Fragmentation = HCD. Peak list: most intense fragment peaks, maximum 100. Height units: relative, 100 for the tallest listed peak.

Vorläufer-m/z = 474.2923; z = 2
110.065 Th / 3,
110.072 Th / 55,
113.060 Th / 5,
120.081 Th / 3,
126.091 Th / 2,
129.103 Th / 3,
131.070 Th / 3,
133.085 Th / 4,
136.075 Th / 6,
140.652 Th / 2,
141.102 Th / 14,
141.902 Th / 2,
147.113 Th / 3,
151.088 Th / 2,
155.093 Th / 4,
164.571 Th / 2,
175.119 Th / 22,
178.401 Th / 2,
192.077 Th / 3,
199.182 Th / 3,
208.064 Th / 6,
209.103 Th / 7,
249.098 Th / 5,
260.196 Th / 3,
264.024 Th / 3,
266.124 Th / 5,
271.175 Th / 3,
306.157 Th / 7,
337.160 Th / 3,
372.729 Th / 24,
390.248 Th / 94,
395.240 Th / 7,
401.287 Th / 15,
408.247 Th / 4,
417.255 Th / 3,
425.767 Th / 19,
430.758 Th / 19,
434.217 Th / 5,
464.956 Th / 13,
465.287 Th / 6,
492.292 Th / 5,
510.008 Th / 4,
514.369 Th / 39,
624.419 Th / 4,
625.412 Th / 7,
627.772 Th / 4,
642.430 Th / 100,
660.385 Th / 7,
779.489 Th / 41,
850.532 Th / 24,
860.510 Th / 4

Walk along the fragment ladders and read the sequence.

Taking the precursor at m/z 474.2923 with its charge of 2+, we get a neutral mass of 946.570 Da.

y ladder as read from the C-terminus, with water plus a proton (19.018) as the base:
y1 175.119: +156.101 = R
y3 401.287: +226.168 = perhaps L/I + L/I
y4 514.369: +113.082 = L/I
y5 642.430: +128.061 = Q
y6 779.489: +137.059 = H
y7 850.532: +71.043 = A
MH+ exceeds the last y ion by 97.05, corresponding to P

From a start of one proton (1.007), the b ions read from the N-terminal end:
b? 306.157: +305.150 = a stretch of undetermined residues
b? 434.217: +128.060 = Q
b? 660.385: +226.168 = perhaps L/I + L/I
MH+ less water exceeds the last b ion by 269.18, corresponding to maybe L/I + R; order not shown

Between the cleavages of b 660.385 and y 401.287, by the precursor mass: 113.09 = L/I
Between the cleavages of b 660.385 and y 175.119, by the precursor mass: 113.08 = L/I

The peptide matched here is PAHQLLLR; its mass is calculated as 946.571 Da. Note that the steps do not separate L from I.

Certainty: very high, 99%
Fragment annotation:
Imm-H	110.072
a2	141.102
b2-H2O	151.088
y1	175.119
internal AH	209.103
internal HQ	266.124
y2-NH3	271.175
b3	306.157
internal AHQ	337.160
y6^2+	390.248
y3	401.287
y7-NH3^2+	417.255
y7^2+	425.767
b4	434.217
prec-H2O^2+	465.287
internal HQLL	492.292
y4	514.369
y5	642.430
b6	660.385
y6	779.489
y7	850.532